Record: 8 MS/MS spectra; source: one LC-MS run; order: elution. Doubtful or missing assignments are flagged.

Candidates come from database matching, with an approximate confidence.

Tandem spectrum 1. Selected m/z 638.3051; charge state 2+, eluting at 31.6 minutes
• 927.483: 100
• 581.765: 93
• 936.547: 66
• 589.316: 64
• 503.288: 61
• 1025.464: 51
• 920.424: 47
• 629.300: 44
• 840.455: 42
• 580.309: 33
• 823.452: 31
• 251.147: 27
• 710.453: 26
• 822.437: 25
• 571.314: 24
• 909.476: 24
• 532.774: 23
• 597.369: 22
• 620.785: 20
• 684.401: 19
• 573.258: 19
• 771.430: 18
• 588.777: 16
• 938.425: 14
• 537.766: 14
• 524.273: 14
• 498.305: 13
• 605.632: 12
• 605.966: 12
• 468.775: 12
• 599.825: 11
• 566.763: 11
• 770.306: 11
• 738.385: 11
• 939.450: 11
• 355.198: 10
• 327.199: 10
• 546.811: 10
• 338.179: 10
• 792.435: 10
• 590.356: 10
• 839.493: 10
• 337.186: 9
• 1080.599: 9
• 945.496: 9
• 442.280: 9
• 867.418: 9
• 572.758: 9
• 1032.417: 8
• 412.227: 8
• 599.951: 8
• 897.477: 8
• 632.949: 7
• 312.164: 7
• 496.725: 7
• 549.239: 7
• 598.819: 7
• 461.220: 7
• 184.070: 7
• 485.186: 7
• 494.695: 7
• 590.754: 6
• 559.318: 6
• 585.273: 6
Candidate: LHSS(+79.97)SLELGPR (confidence 0.90); LHSSS(+79.97)LELGPR (confidence 0.10)
Localization is not certain.
Error: -5.0 ppm; Bond coverage: 7 of 10; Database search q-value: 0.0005; Taxon: Homo sapiens
Peak labels (best match): 927.483 -> y9-H3PO4, 581.765 -> y10++, 589.316 -> p-H3PO4++, 1025.464 -> y9, 920.424 -> y8-H2O, 629.300 -> p-H2O++, 840.455 -> y8-H3PO4, 251.147 -> b2, 571.314 -> y5, 532.774 -> y10-H3PO4++, 684.401 -> y6, 573.258 -> y10-NH3++, 771.430 -> y7, 938.425 -> y8, 338.179 -> b3, 442.280 -> y4, 572.758 -> y10-H2O++, 312.164 -> y3-NH3

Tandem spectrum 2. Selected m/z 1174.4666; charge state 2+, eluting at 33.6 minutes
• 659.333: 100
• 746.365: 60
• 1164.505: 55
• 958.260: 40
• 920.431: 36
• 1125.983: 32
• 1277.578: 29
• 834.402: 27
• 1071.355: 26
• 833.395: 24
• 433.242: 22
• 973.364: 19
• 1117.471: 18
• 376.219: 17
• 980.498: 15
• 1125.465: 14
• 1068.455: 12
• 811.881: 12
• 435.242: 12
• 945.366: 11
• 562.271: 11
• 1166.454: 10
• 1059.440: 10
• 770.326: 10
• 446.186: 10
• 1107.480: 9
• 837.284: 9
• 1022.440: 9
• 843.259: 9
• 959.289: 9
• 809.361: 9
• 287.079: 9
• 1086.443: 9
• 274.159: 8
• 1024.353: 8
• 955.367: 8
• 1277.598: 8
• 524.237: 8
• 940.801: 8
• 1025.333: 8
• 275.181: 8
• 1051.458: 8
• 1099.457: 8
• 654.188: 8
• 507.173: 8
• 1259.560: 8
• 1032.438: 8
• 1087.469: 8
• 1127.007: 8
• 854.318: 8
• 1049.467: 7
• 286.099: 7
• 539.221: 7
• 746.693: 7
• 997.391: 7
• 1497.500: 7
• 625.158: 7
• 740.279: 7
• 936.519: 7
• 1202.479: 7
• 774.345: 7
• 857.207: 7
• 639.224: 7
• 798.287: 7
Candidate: TSQES(+79.97)DDDILDESSSPEGTQK (confidence 0.90); T(+79.97)SQESDDDILDESSSPEGTQK (confidence 0.05)
Localization is not certain.
Error: -1.6 ppm; Bond coverage: 11 of 20; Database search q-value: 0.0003; Taxon: Homo sapiens
Peak labels (best match): 659.333 -> y6, 746.365 -> y7, 1164.505 -> y11, 958.260 -> b8, 920.431 -> y9, 1277.578 -> y12, 1071.355 -> b9, 833.395 -> y8, 433.242 -> y4, 973.364 -> b9-H3PO4, 376.219 -> y3, 1125.465 -> p-H3PO4++, 446.186 -> b4, 1086.443 -> b10-H3PO4, 1259.560 -> y12-H2O, 1032.438 -> y10-NH3, 1049.467 -> y10, 1497.500 -> b13-H2O

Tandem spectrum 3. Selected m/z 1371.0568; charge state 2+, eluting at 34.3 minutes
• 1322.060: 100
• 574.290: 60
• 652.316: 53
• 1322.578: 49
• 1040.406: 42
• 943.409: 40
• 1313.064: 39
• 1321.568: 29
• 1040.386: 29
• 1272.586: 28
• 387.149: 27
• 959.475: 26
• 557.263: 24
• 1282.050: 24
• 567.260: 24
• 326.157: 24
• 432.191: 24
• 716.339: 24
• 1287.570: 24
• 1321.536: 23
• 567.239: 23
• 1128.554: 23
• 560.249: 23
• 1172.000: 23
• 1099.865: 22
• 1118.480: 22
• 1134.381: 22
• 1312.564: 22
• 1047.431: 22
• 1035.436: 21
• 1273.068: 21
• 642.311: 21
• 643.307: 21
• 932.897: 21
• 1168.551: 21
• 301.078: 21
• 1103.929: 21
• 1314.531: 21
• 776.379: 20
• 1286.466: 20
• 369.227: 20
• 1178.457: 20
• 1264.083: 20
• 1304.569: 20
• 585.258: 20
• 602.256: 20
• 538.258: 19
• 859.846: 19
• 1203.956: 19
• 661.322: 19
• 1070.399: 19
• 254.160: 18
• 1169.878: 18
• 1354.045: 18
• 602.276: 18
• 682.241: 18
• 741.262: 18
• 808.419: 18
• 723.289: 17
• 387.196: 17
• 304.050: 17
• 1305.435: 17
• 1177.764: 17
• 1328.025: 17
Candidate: S(+79.97)KETSSPGTDDVFTPAPSDS(+79.97)PSSQR at M+1 (confidence 0.30); S(+79.97)KETSSPGTDDVFT(+79.97)PAPSDSPSSQR at M+1 (confidence 0.15); S(+79.97)KETSSPGTDDVFTPAPS(+79.97)DSPSSQR at M+1 (confidence 0.10)
Localization is not certain.
Peak labels (best match): 1322.060 -> p-H3PO4++ iso1, 574.290 -> y5, 1040.406 -> y9, 1321.568 -> p-H3PO4++, 557.263 -> y5-NH3, 643.307 -> y6-H3PO4, 1070.399 -> b10, 602.276 -> b6-H3PO4, 682.241 -> b6-H2O, 723.289 -> y6-H2O

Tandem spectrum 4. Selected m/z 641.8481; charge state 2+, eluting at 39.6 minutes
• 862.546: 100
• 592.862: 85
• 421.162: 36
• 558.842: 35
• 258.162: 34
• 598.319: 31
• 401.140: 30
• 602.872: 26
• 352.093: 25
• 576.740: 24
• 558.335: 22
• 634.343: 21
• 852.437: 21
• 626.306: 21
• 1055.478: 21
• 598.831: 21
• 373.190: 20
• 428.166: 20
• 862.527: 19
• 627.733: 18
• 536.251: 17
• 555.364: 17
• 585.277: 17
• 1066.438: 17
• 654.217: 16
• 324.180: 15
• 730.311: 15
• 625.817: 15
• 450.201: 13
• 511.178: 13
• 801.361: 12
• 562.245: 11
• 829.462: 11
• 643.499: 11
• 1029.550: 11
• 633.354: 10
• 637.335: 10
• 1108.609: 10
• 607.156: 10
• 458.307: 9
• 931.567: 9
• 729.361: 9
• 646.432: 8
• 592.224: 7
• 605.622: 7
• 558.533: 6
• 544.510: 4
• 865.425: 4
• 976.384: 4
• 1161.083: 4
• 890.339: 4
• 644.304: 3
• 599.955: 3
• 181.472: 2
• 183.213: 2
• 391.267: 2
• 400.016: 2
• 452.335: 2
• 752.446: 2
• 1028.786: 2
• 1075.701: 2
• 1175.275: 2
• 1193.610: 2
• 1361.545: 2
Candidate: PRS(+79.97)PPLPAVIR (confidence 0.98)
Error: -11.1 ppm; Bond coverage: 5 of 10; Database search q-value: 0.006; Taxon: Homo sapiens
Peak labels: 862.546 -> y8, 592.862 -> p-H3PO4++, 421.162 -> b3, 555.364 -> y5, 1029.550 -> y9, 633.354 -> p-NH3++, 1108.609 -> b10, 458.307 -> y4, 931.567 -> y9-H3PO4

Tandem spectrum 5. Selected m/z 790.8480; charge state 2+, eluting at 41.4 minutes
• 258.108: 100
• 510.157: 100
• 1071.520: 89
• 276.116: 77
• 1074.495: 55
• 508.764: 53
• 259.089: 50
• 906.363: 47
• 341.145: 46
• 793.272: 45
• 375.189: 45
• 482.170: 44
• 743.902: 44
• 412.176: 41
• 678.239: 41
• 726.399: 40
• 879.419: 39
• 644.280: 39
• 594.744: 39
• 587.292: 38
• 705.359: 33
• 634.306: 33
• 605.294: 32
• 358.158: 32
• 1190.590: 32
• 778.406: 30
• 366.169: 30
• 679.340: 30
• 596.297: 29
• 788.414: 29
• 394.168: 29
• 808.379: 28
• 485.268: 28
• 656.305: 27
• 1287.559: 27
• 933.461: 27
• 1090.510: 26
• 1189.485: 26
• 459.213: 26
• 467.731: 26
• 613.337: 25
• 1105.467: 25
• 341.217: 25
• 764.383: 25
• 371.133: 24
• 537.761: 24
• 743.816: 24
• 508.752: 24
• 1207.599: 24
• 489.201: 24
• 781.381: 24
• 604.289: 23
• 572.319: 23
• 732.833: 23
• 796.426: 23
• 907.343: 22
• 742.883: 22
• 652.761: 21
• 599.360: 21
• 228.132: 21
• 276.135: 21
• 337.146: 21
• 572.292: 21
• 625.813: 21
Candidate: SSS(+79.97)PAPADIAQTVQE (confidence 0.70); S(+79.97)SSPAPADIAQTVQE (confidence 0.15); SS(+79.97)SPAPADIAQTVQE (confidence 0.15)
Localization is not certain.
Taxon: Homo sapiens
Peak labels (best match): 258.108 -> y2-H2O, 510.157 -> b5, 1071.520 -> y10, 276.116 -> y2, 259.089 -> y2-NH3, 906.363 -> b9, 341.145 -> b4-H3PO4, 793.272 -> b8, 375.189 -> y3, 412.176 -> b5-H3PO4, 678.239 -> b7, 879.419 -> b10-H3PO4, 358.158 -> y3-NH3, 596.297 -> int(PADIAQ), 788.414 -> y7, 808.379 -> b9-H3PO4, 1287.559 -> b13-H2O, 1189.485 -> b12-NH3, 459.213 -> y4-NH3, 1105.467 -> b11, 1207.599 -> b13-H3PO4, 604.289 -> y5, 228.132 -> int(VQ)

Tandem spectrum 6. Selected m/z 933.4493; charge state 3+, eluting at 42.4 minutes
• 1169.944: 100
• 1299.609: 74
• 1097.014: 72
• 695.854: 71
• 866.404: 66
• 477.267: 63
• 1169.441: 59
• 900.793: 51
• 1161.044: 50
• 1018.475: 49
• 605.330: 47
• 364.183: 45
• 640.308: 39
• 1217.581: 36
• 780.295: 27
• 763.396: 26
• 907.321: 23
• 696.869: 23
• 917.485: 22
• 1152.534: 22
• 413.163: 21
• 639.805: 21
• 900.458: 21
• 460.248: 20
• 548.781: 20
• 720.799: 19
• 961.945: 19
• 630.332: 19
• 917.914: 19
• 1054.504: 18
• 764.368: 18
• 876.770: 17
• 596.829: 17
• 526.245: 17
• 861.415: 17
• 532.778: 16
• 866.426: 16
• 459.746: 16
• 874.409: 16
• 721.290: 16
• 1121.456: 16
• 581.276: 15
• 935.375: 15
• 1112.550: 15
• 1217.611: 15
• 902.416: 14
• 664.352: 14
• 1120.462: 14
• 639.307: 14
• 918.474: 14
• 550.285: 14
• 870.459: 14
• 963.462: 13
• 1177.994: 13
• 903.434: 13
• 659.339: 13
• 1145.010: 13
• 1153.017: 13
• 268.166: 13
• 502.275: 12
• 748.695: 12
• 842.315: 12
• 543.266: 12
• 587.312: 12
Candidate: TVYLQSALSSSTS(+79.97)AEKFPSPHPSPAK at M+1 (confidence 0.35); TVYLQSALSSS(+79.97)TSAEKFPSPHPSPAK at M+1 (confidence 0.30); TVYLQSALSSST(+79.97)SAEKFPSPHPSPAK at M+1 (confidence 0.15); TVYLQSALSS(+79.97)STSAEKFPSPHPSPAK at M+1 (confidence 0.05)
Localization is not certain.
Taxon: Homo sapiens
Peak labels (best match): 1097.014 -> y21++, 477.267 -> b4, 900.793 -> p-H3PO4+++ iso1, 1161.044 -> y22++, 605.330 -> b5, 364.183 -> b3, 1217.581 -> y23++, 763.396 -> b7, 696.869 -> y13++, 917.485 -> y9, 1152.534 -> y22-NH3++, 900.458 -> p-H3PO4+++, 917.914 -> y17++, 596.829 -> y11++, 532.778 -> y10++, 874.409 -> y16++, 587.312 -> b5-H2O

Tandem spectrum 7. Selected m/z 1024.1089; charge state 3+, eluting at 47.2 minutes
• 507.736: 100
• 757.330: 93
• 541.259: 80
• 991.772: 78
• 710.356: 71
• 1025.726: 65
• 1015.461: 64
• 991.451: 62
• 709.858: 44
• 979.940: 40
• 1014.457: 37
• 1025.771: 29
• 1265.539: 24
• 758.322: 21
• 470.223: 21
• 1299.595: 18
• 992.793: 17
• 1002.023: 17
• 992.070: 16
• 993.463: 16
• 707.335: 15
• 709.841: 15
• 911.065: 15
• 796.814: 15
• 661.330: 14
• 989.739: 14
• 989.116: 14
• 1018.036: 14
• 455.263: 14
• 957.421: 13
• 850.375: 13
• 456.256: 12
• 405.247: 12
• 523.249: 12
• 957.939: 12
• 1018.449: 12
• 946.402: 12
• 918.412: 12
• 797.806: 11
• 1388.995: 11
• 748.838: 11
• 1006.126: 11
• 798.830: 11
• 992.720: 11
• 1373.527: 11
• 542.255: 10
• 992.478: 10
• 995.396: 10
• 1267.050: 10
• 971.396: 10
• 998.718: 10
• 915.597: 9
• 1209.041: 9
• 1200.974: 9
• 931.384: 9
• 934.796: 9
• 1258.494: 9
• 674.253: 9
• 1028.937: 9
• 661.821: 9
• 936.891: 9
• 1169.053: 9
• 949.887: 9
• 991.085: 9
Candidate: ATAPEAPS(+79.97)PPSADVNS(+79.97)PPPLPPPTS(+79.97)PGGPK (confidence 0.55); ATAPEAPSPPS(+79.97)ADVNS(+79.97)PPPLPPPTS(+79.97)PGGPK (confidence 0.20); ATAPEAPS(+79.97)PPSADVNS(+79.97)PPPLPPPT(+79.97)SPGGPK (confidence 0.10)
Localization is not certain.
Taxon: Homo sapiens
Peak labels (best match): 507.736 -> y10++, 541.259 -> b6, 710.356 -> y14++ iso1, 991.451 -> p-H3PO4+++, 709.858 -> y14++, 1014.457 -> y10, 1265.539 -> y24++, 470.223 -> b5, 707.335 -> b8-H3PO4, 661.330 -> y13++, 455.263 -> y5, 957.421 -> y18++, 850.375 -> y16++, 405.247 -> int(PPPL), 523.249 -> b6-H2O, 1018.449 -> p-NH3+++

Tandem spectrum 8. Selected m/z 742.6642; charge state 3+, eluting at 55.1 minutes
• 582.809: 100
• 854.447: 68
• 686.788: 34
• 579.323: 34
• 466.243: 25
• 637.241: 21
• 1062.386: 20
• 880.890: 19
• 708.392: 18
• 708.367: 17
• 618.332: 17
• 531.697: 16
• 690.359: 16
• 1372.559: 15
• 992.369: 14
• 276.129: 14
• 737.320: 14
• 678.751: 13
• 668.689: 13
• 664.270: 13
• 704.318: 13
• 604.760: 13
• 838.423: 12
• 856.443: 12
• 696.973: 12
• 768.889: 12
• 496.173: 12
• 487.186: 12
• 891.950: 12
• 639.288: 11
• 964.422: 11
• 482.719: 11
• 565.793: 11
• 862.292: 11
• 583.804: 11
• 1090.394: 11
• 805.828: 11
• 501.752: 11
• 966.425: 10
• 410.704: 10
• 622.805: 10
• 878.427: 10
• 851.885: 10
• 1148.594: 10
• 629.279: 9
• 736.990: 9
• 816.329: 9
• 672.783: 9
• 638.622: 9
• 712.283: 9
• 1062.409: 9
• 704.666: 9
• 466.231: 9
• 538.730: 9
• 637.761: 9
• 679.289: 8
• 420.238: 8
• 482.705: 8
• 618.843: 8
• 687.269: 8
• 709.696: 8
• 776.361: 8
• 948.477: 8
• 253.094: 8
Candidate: S(+79.97)LPSHMEEAPNVFQLYQR (confidence 0.40); SLPS(+79.97)HMEEAPNVFQLYQR (confidence 0.35)
Localization is not certain.
Peak labels (best match): 582.809 -> y9++, 854.447 -> y6, 686.788 -> b12++, 579.323 -> y4, 466.243 -> y3, 637.241 -> b11++, 1062.386 -> b9, 880.890 -> b15++, 618.332 -> y10++, 531.697 -> b9++, 690.359 -> y5-NH3, 1372.559 -> b12, 737.320 -> p-NH3+++ iso1, 496.173 -> b8++, 487.186 -> b8-H2O++, 964.422 -> b9-H3PO4, 482.719 -> b9-H3PO4++, 736.990 -> p-NH3+++, 253.094 -> a2

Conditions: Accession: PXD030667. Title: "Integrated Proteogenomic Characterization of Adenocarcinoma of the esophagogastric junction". The sample is from Homo sapiens. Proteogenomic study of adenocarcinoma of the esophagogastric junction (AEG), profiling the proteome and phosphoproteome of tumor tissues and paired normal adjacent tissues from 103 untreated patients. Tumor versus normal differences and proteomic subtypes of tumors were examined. Proteolytic enzyme: trypsin. The spectra were recorded on autoflex.